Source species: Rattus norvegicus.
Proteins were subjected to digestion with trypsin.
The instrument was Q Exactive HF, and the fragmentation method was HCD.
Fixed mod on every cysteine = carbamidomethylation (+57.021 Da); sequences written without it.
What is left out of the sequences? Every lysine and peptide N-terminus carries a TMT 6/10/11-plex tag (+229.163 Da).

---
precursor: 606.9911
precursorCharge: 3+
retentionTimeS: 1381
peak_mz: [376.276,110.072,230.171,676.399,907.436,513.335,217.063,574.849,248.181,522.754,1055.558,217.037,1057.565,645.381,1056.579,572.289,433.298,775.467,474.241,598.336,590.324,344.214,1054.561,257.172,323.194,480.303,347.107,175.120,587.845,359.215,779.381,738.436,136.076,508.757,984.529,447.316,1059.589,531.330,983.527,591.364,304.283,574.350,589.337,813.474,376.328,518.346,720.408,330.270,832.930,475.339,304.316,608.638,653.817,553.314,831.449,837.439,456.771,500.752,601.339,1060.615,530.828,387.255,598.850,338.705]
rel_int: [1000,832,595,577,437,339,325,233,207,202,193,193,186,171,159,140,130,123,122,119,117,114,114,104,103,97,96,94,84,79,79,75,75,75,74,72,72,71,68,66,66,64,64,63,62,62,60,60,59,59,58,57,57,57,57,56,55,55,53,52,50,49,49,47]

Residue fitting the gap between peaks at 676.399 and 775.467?
The spacing of 99.068 matches valine (V), whose residue mass is 99.068.

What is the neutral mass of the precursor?
1817.951 Da, obtained as 3 × (m/z − 1.00728).

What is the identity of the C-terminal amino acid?
That is lysine (K).

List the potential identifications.
* EN(+0.98)GFTQHVYHK (very strong, 99%)

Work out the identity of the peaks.
376.28: y_1+
110.07: imm H
230.17: cleaved tag
676.40: y_3+
907.44: b_6+
513.34: y_2+
522.75: b_7++
572.29: b_8++
775.47: y_4+
474.24: b_2+
257.17: y_2++
359.22: b_1+
779.38: b_5+
136.08: imm Y
653.82: b_9++
456.77: y_5++
338.71: y_3++

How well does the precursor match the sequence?
The computed m/z is 606.9895; the error is therefore +2.7 ppm.

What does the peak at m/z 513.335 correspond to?
The ion observed at m/z 513.335 is y_2+. It represents the last 2 residues (HK), charge 1+.